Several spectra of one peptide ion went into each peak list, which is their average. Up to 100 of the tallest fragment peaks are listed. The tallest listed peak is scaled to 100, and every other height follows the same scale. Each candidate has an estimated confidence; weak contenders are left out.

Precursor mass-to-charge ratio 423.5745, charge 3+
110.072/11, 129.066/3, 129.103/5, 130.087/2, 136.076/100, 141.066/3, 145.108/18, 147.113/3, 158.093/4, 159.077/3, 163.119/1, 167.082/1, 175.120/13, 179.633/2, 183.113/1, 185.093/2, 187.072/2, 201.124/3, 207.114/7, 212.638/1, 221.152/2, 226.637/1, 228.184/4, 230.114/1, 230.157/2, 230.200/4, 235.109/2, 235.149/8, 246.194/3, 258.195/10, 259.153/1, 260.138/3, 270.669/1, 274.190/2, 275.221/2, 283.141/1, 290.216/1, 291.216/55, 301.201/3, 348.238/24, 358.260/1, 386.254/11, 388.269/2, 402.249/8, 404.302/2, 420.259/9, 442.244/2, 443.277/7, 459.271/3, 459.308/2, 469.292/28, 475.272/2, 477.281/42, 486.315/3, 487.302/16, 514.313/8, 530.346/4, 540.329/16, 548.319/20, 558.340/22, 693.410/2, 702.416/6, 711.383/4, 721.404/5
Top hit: (+144.10)-LQTAYAGEK(+144.10)
Confidence: 0.99
Mods: an iTRAQ 4-plex tag on the N-terminus and an iTRAQ 4-plex tag on K9; Elemental formula: C51[13C]6H93N13[15N]2O17; Theoretical neutral mass: 1267.7016 Da; Share of listed intensity explained: 74%; Backbone bonds with an ion: 8 of 8; Order not shown by the fragments: none
What each peak is: {"internal AG": 129.066, "imm(Y)": 136.076, "tag ion": 145.108, "internal GE-CO": 159.077, "internal GE": 187.072, "internal AY-CO": 207.114, "internal QT": 230.114, "a1+": 230.200, "internal AY": 235.109, "b1+": 258.195, "y1-NH3+": 274.190, "y1+": 291.216, "a2+": 358.260, "b2+": 386.254, "y2-H2O+": 402.249, "y2+": 420.259, "y3-H2O+": 459.271, "a3+": 459.308, "b3-H2O+": 469.292, "y3+": 477.281, "b3+": 487.302, "a4+": 530.346, "b4-H2O+": 540.329, "y4+": 548.319, "b4+": 558.340, "a5+": 693.410, "y5+": 711.383, "b5+": 721.404}

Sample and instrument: Source species: Plasmodium falciparum. Spectra were acquired by HCD fragmentation.